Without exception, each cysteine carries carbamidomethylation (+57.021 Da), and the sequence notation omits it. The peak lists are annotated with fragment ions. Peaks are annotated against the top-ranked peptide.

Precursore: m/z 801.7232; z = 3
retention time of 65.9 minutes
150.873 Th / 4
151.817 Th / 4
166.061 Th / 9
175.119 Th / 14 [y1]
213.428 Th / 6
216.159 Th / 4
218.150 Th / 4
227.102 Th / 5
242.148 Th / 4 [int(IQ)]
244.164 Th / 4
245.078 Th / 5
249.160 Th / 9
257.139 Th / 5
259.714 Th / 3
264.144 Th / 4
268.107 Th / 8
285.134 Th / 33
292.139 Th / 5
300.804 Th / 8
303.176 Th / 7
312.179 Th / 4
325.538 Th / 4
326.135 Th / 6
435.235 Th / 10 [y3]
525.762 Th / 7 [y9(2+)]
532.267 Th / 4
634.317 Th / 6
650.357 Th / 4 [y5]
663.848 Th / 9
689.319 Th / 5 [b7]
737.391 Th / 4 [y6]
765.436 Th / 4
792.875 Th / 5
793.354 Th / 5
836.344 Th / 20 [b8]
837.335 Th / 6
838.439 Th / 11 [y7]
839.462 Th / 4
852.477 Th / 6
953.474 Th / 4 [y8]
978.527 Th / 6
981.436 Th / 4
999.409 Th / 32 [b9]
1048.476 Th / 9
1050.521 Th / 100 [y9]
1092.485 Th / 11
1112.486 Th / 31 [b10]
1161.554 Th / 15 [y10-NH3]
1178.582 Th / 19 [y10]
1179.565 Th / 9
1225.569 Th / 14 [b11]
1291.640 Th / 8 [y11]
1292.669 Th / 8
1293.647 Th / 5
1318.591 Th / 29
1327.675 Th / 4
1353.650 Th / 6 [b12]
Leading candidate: KGGETSEM[Oxidation]YLIQPDTSSKPYR
Assignment confidence: 99%
PTMs: oxidation on M8; Formula: C103H163N27O37S; Share of listed intensity explained: 53%; Protein match: Fibrinogen beta chain (Fgb, P14480); Species: Rattus norvegicus; Neutral mass: 2402.148 Da; Order taken from the database: K1-E7, S17-K18, P19-Y20

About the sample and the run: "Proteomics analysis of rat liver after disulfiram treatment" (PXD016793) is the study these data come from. Sample organism: Rattus norvegicus. Sample conditions: strain: Sprague-Dawley; material: liver; treatment: disulfiram; dose: 100 mg/kg body weight; medium: standard diet; time: 12 weeks. Protease for the digest: trypsin. MS/MS on Q Exactive, fragmentation by HCD.